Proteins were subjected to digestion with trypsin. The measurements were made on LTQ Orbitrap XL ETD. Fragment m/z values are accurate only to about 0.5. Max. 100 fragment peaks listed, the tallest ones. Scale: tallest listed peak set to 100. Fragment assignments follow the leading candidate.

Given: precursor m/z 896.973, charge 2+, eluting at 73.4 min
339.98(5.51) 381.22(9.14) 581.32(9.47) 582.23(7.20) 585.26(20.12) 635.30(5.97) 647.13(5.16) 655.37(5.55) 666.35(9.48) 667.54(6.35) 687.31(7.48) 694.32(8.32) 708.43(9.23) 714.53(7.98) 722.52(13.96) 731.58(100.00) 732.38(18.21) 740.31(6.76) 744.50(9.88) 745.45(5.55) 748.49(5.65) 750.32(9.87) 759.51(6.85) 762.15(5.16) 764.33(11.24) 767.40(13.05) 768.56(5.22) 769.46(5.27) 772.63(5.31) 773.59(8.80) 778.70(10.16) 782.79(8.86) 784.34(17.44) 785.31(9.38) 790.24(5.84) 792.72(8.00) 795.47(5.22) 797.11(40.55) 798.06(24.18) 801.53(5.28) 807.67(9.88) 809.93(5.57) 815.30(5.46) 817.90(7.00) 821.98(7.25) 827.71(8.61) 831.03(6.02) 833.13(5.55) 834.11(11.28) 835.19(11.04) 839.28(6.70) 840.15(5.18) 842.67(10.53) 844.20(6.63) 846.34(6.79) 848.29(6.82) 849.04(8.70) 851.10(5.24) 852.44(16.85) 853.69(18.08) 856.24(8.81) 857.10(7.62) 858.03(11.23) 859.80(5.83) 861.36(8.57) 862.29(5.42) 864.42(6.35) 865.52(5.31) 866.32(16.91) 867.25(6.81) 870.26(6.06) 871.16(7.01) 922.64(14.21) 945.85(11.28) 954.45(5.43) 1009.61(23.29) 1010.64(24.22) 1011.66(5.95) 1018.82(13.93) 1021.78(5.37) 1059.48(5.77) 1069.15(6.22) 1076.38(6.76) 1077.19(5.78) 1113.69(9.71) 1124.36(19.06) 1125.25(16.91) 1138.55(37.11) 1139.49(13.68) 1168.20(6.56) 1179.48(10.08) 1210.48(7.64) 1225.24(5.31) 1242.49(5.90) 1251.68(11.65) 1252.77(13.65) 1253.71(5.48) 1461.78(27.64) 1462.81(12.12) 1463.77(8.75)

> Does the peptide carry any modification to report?
No reportable modification.

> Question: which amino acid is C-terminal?
The residue is lysine (K).

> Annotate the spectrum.
381.22 → y3 +AYK
581.32 → y5 +SL
694.32 → y6 +L
922.64 → y8 +DL
1009.61 → y9 +S
1138.55 → y10 +E
1251.68 → y11 +I
1461.78 → y13 +PI
731.58 → y13²⁺
797.11 → y14²⁺ +M
861.36 → y15²⁺ +E
655.37 → b6
784.34 → b7 +E
785.31 → b7+i
1139.49 → y10+i
1462.81 → y13+i

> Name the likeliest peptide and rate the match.
AEMPIIESDLLSLAYK, 0.99